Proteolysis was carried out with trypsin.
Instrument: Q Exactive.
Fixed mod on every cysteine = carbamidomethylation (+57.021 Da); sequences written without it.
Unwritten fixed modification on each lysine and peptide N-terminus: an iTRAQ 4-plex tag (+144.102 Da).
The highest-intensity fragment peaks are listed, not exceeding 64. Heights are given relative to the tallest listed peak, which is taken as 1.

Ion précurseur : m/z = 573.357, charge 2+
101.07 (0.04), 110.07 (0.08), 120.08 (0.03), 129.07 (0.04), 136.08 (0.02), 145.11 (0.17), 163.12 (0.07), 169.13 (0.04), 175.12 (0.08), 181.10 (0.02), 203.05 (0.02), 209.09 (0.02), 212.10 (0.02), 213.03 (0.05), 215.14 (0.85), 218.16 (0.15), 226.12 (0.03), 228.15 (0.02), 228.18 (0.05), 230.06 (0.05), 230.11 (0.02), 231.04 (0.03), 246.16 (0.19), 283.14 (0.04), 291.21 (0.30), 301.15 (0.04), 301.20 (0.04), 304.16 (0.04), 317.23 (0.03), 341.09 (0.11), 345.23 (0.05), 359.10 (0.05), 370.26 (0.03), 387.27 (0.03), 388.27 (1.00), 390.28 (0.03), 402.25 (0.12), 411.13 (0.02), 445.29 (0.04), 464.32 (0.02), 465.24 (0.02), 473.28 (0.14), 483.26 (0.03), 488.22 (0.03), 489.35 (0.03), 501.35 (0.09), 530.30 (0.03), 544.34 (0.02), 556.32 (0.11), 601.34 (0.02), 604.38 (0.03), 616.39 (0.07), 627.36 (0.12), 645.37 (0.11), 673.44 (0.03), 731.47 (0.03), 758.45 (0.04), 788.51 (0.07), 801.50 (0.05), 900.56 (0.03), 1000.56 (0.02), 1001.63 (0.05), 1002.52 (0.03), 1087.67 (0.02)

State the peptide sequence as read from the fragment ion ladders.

Since the precursor at m/z 573.357 has charge 2+, its neutral mass is 1144.699 Da.

Reading the y ions from the C-terminus, with water plus a proton (19.018) as the start:
y1 291.21: +272.19 = K(+144.10)
y2 388.27: +97.06 = P
y3 501.35: +113.08 = L/I
y5 673.44: +172.09 = perhaps A + T (order unknown)
y ion 801.50: +128.06 = perhaps Q, or A + G (order unknown)
y ion 900.56: +99.06 = V
The whole peptide (MH+) lies 245.15 above the last y ion, matching T with the terminal +144.10

Reading the b ions from the N-terminus, with a proton (1.007) as the start:
b1 246.16: +245.15 = T with the terminal +144.10
b2 345.23: +99.07 = V
b3 402.25: +57.02 = G
b4 473.28: +71.03 = A
b6 645.37: +172.09 = perhaps A + T (order unknown)
b7 758.45: +113.08 = L/I
The whole peptide (MH+ - H2O) lies 369.25 above the last b ion, matching perhaps K(+144.10) + P (order unknown)

So far the sequence reads TVGA[172.09 Da]LPK, with masses in place of the unread parts. Any L could be I.

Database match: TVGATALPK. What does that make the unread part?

TA accounts for the 172.09 gap (calc. 172.085).
Its calculated mass is 1144.706 Da, and the precursor gives 1144.699.

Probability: 90%
Fragment ions: 101.07 internal GA-CO; 129.07 internal GA; 145.11 cleaved tag; 212.10 internal GAT-H2O; 218.16 a1; 230.11 internal GAT; 246.16 b1; 291.21 y1; 301.15 internal GATA; 317.23 a2; 345.23 b2; 370.26 y2-H2O; 388.27 y2; 402.25 b3; 445.29 a4; 473.28 b4; 501.35 y3; 556.32 b5-H2O; 627.36 b6-H2O; 645.37 b6; 673.44 y5; 758.45 b7; 801.50 y7; 900.56 y8